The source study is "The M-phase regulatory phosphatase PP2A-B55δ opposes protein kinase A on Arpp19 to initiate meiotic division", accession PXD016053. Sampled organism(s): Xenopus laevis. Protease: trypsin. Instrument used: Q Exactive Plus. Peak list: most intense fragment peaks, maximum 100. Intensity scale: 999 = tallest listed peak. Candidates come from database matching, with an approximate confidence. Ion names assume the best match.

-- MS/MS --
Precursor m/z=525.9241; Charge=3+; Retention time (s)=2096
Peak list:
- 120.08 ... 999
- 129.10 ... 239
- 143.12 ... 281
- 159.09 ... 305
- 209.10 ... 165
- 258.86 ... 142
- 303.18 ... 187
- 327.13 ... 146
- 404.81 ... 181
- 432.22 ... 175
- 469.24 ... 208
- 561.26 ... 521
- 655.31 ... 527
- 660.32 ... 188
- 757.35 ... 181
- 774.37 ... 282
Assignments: y(2) +QR at 303.18 | y(3) +E at 432.22 | y(4) +E at 561.26 | y(5) +V at 660.32 | y(6) +N at 774.37 | b(5) at 469.24 | b(6) +W at 655.31 | imm. F at 120.08 | imm. W at 159.09
Leading candidate: KADPGWFNVEEQR (prob. 0.99)
Formula: C70H102N20O22 | Error: +1.7 ppm | Share of listed intensity explained: 72% | Order not shown by the fragments: K1-G5, Q12-R13